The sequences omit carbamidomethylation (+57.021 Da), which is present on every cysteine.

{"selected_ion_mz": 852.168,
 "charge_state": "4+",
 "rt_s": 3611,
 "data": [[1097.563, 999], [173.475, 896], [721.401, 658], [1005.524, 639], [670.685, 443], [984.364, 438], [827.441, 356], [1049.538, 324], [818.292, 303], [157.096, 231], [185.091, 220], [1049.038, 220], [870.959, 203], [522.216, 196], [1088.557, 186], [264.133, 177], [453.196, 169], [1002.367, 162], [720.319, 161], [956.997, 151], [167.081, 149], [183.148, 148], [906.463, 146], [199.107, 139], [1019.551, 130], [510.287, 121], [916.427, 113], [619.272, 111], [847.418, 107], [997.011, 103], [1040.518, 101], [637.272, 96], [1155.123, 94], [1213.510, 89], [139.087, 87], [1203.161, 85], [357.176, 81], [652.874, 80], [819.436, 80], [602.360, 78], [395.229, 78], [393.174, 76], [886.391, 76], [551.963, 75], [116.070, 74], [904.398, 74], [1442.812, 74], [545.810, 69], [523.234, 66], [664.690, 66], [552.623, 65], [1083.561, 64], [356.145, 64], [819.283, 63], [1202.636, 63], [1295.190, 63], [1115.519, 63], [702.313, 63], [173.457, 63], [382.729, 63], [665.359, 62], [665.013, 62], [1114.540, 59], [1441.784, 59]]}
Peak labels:
  1097.563 y_22(2+)
  721.401 y_14(2+)
  1005.524 y_20(2+)
  670.685 y_20(3+)
  984.364 b_9-H2O
  827.441 y_16(2+)
  1049.538 y_21(2+) isotope
  157.096 internal PS-CO
  185.091 internal PS
  1049.038 y_21(2+)
  870.959 y_17(2+)
  1088.557 y_22-H2O(2+)
  453.196 internal PPEE
  1002.367 b_9
  720.319 b_7-H2O
  956.997 y_19(2+)
  167.081 internal PS-H2O
  906.463 y_18(2+)
  199.107 b_2
  510.287 y_10(2+)
  997.011 y_20-NH3(2+)
  1040.518 y_21-NH3(2+)
  357.176 internal SPTA
  652.874 y_13(2+)
  395.229 internal PLPS
  551.963 y_16(3+)
  904.398 b_9-H3PO4
  545.810 y_11(2+)
  356.145 internal PEE
  1202.636 y_24(2+)
  382.729 y_7(2+)
  1114.540 b_11-H3PO4
  1441.784 y_14
Plausible peptides: {"TPSPPEEPS(+79.97)PLPSPTASPN(+0.98)HTLAPASPAPARPR": "very likely"}
Precursor neutral mass: 3404.643 Da

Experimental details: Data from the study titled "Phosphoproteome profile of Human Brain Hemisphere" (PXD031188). The biological material was derived from Homo sapiens. Tissue lysis with protease/phosphatase inhibitors, DTT/iodoacetamide, trypsin digestion, desalting, TiO2 phosphopeptide enrichment; label-free LC-MS/MS on Orbitrap Fusion, MaxQuant analysis. Experimental condition: material: brain, frontal cortex; hemisphere: left; extract: TiO2 phosphopeptide enrichment. Enzyme: trypsin. Fragment spectra were generated by HCD and measured on Orbitrap Fusion.